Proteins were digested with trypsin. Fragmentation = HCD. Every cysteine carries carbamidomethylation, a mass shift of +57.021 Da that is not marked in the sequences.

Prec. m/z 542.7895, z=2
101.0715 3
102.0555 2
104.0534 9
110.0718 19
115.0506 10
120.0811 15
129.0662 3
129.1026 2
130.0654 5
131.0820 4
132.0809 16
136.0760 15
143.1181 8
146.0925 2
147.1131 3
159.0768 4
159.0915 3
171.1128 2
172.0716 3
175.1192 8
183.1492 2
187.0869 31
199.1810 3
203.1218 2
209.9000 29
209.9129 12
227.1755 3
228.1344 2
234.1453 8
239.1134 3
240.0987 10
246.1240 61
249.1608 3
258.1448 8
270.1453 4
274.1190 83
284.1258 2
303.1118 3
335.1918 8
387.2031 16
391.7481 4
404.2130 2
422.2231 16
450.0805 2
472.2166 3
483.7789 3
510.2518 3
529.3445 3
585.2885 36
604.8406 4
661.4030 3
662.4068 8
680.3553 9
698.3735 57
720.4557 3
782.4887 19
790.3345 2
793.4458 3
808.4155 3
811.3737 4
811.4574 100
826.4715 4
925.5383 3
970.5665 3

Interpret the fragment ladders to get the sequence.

The uncharged mass of the precursor at m/z 542.7895 (2+) is 1083.564 Da.

The y series is read from the C-terminus and starts from water plus a proton (19.018):
y1 147.1131: +128.0953 = K
y2 234.1453: +87.0322 = S
y3 335.1918: +101.0465 = T
y4 422.2231: +87.0313 = S
y5 585.2885: +163.0654 = Y
y6 698.3735: +113.0850 = L/I
y7 811.4574: +113.0839 = L/I
Subtracting the last y ion from MH+: 273.11 = a gap (could be C(+57.02) + L/I, or S + W, in either order)

We read the b series from the N-terminus, starting from a proton (1.007):
b2 274.1190: +273.1117 = a gap (could be C(+57.02) + L/I, or S + W, in either order)
b3 387.2031: +113.0841 = L/I

These singly charged ions give only part of the sequence: [gap 273.1117]LLYSTSK. Read L as L or I.

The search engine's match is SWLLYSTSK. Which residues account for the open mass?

Gap 273.1117 -> SW (273.111)
Its calculated mass is 1083.560 Da, and the precursor gives 1083.564.

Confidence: 99%
Interpreted peaks:
m/z 811.4574: y7
m/z 274.1190: b2
m/z 246.1240: a2
m/z 698.3735: y6
m/z 585.2885: y5
m/z 387.2031: b3
m/z 422.2231: y4
m/z 136.0760: immonium Y
m/z 234.1453: y2
m/z 335.1918: y3
m/z 159.0915: immonium W
m/z 199.1810: internal-LL-CO
m/z 793.4458: y7-H2O
m/z 227.1755: internal-LL
m/z 147.1131: y1
m/z 129.1026: y1-H2O
m/z 404.2130: y4-H2O